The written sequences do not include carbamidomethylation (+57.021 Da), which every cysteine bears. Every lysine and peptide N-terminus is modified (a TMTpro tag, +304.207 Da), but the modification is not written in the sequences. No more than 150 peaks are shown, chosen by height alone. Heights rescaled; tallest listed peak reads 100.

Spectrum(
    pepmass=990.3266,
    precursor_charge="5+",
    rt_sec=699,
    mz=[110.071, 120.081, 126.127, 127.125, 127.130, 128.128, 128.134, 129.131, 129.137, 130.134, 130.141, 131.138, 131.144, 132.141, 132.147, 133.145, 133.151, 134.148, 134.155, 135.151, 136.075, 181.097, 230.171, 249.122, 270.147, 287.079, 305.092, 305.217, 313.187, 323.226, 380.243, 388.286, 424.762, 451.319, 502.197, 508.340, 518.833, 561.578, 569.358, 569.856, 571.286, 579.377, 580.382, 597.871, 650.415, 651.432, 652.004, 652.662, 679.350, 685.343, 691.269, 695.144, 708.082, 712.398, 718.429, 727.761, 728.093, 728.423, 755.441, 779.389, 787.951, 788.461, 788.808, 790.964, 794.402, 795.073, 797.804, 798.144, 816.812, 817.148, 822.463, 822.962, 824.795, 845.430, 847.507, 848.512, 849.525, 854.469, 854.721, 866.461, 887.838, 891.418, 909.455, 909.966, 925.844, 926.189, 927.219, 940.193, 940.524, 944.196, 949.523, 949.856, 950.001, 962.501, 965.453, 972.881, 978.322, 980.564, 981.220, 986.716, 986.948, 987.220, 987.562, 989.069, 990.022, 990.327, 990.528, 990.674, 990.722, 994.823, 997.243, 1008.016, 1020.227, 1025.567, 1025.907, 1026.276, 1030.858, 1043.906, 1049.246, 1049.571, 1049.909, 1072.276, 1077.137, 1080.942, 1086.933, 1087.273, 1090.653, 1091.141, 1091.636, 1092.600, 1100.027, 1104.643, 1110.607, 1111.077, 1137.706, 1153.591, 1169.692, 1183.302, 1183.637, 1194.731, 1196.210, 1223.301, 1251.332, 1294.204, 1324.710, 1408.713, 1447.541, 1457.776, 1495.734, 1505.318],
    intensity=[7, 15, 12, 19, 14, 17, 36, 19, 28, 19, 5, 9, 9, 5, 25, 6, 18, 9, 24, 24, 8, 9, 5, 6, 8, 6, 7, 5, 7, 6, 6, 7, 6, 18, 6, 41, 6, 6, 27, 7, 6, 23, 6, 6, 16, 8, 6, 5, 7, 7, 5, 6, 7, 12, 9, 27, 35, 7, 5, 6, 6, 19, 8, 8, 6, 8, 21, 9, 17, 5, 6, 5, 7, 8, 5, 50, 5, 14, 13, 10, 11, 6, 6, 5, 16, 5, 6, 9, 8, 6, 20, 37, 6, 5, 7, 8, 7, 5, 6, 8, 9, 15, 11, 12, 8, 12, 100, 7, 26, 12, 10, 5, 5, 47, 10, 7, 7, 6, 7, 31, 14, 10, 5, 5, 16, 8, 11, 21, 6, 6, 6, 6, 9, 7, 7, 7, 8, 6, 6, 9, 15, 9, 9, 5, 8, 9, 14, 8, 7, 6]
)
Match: KEGITGPPADSSKPIGPDDAIDALSSDFTCGSPTAAGK
Chance of being right: 0.99
Mods: only the fixed ones
Chemical formula: C190[13C]28H352N46[15N]8O72S
Precursor mass error: +0.0 ppm
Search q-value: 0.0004
Source protein: Calpastatin (CAST, P20810)
Residues: 212-249
Species: Homo sapiens
Observed mass: 4946.597 Da
Stretches of unproven order: K1-I4, P7-D10, S11-K13, P14-I15, P17-D19, S25-D27, F28-S32, P33-T34
Interpreted peaks:
120.081 → imm. F
126.127 → reporter
127.125 → reporter
127.130 → reporter
128.128 → reporter
128.134 → reporter
129.131 → reporter
129.137 → reporter
130.134 → reporter
130.141 → reporter
131.138 → reporter
131.144 → reporter
132.141 → reporter
132.147 → reporter
133.145 → reporter
133.151 → reporter
134.148 → reporter
134.155 → reporter
135.151 → reporter
249.122 → internal FT
287.079 → internal CGS-H2O
305.092 → internal CGS
424.762 → y6^2
451.319 → y1
508.340 → y2
518.833 → b4^2
569.358 → b5^2
569.856 → b5^2 isotope
579.377 → y3
580.382 → y3 isotope
597.871 → b6^2
650.415 → y4
727.761 → b13^3
728.093 → b13^3 isotope
728.423 → b13^3 2nd isotope
787.951 → b10^2
797.804 → b15^3
798.144 → b15^3 isotope
816.812 → b16^3
817.148 → b16^3 isotope
822.463 → b11-H2O^2
822.962 → b11-H2O^2 isotope
848.512 → y6
866.461 → b12-NH3^2
925.844 → b19^3
949.523 → b20^3
949.856 → b20^3 isotope
986.716 → precursor-H2O^5
987.220 → b21^3
987.562 → b21^3 isotope
990.327 → precursor^5
1025.567 → b22^3
1025.907 → b22^3 isotope
1049.246 → b23^3
1086.933 → b24^3
1087.273 → b24^3 isotope
1091.141 → b13^2
1091.636 → b13^2 isotope
1137.706 → b5
1183.302 → b27^3
1183.637 → b27^3 isotope
1194.731 → b6
1196.210 → b15^2

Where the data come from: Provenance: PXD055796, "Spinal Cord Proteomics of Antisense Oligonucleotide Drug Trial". Species of origin: Homo sapiens. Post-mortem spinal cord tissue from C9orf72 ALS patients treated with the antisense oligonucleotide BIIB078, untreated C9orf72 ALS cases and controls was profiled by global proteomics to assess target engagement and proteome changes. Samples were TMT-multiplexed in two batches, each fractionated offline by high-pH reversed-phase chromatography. Sample details: run type: fraction series; material: spinal cord tissue; extract: high-pH reversed-phase peptide fraction; fraction: 86. Cleavage enzyme: trypsin. Precursors were fragmented using HCD; instrument: Orbitrap Astral.